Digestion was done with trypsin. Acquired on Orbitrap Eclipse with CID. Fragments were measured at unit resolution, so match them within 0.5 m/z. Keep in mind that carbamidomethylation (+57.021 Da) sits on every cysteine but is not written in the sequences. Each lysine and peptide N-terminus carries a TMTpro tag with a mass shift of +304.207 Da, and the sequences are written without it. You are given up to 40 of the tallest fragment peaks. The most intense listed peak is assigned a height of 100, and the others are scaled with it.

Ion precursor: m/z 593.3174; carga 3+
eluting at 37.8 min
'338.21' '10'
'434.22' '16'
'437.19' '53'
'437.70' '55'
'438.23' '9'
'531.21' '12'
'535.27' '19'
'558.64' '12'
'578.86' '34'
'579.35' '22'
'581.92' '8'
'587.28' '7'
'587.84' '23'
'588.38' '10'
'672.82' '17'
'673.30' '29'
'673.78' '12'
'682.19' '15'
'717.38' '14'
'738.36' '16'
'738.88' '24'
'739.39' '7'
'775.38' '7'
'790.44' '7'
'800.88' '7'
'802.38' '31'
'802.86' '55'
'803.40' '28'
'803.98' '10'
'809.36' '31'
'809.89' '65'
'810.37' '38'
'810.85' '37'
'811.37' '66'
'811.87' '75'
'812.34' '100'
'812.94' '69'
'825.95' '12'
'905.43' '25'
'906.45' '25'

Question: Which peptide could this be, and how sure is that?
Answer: ETPSADRETALQR
Reliability: confident, 99%

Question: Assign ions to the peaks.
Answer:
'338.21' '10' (?)
'434.22' '16' (b1)
'437.19' '53' (?)
'437.70' '55' (y7^2)
'438.23' '9' (?)
'531.21' '12' (b7^2)
'535.27' '19' (b2)
'558.64' '12' (?)
'578.86' '34' (?)
'579.35' '22' (?)
'581.92' '8' (?)
'587.28' '7' (?)
'587.84' '23' (?)
'588.38' '10' (y5)
'672.82' '17' (y12^2 or b10-H2O^2)
'673.30' '29' (?)
'673.78' '12' (?)
'682.19' '15' (b10^2)
'717.38' '14' (y6)
'738.36' '16' (?)
'738.88' '24' (b11^2)
'739.39' '7' (?)
'775.38' '7' (?)
'790.44' '7' (b5)
'800.88' '7' (?)
'802.38' '31' (?)
'802.86' '55' (b12^2)
'803.40' '28' (?)
'803.98' '10' (?)
'809.36' '31' (?)
'809.89' '65' (?)
'810.37' '38' (?)
'810.85' '37' (?)
'811.37' '66' (?)
'811.87' '75' (?)
'812.34' '100' (?)
'812.94' '69' (?)
'825.95' '12' (?)
'905.43' '25' (b6)
'906.45' '25' (?)

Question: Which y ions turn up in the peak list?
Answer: y5, y6 and y7.